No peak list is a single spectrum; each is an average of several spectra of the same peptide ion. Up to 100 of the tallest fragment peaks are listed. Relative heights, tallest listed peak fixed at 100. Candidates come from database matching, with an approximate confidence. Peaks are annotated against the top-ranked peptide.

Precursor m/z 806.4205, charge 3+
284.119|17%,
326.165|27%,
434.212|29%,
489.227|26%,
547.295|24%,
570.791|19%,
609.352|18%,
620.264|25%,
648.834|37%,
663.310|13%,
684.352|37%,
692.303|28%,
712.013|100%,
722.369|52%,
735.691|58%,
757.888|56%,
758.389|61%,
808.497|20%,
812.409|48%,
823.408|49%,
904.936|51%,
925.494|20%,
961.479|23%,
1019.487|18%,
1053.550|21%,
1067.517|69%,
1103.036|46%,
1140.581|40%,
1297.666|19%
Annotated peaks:
- 284.119: int APD
- 326.165: int PDL
- 434.212: y4
- 489.227: int PDLY
- 547.295: y5
- 570.791: y11++
- 609.352: b6
- 620.264: int PDLYM
- 648.834: y13++
- 684.352: y6
- 712.013: y20+++
- 722.369: y14++
- 735.691: y21+++
- 757.888: y15++
- 758.389: y15++ isotope
- 812.409: y7
- 823.408: y16++
- 904.936: y17++
- 925.494: y8
- 961.479: y18++
- 1053.550: y10
- 1067.517: y20++
- 1103.036: y21++
- 1140.581: y11
Putative IDs:
1. IVAPDLYMAFGVSGAIQHLAGMR (confidence 99%)
Modified residues: none | Theoretical neutral mass: 2416.2395 Da | Intensity explained: 91% | Bond coverage: 15 of 22 | Stretches of unproven order: I1-V2, P4-D5, G11-V12, G14-A15, A20-R23

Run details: The sample was prepared from Zea mays. Fragmented by CID.